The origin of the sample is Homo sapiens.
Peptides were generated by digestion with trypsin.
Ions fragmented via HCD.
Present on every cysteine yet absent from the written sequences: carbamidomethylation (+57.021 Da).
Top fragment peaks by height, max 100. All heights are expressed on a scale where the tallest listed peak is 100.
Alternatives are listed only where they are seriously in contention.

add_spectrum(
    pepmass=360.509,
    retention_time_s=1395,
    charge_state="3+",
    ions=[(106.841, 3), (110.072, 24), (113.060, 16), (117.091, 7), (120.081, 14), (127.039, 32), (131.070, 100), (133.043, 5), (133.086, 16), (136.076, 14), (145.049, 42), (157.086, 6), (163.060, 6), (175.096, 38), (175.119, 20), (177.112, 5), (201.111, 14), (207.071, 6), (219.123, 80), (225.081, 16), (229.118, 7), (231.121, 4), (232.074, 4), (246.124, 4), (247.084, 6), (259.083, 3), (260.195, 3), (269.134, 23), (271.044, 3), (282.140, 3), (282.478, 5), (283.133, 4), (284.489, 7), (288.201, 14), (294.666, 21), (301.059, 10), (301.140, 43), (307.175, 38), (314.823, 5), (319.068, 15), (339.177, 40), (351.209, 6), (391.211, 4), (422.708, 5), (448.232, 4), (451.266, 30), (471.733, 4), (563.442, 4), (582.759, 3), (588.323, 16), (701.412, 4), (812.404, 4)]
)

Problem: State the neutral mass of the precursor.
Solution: Taking the proton mass 1.00728 off the m/z and then multiplying by 3 gives 1078.505 Da.

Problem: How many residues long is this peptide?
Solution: It has 8 residues.

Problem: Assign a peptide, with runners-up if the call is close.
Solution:
- M(+15.99)ACIHYLR (confidence 99%)

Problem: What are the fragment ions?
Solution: 339.18 is p-CH4SO^3+; 451.27 is y3; 110.07 is immonium H; 294.67 is y4^2+; 175.12 is y1; 588.32 is y4; 288.20 is y2; 136.08 is immonium Y; 351.21 is y5^2+; 422.71 is y6-NH3^2+; 133.04 is immonium C(cam); 701.41 is y5

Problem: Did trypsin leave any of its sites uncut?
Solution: No site was missed.

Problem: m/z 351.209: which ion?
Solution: That's y5^2+ at m/z 351.209, in other words the last 5 residues (IHYLR), charge 2+.

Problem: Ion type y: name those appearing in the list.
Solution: y1, y2, y3, y4 and y5.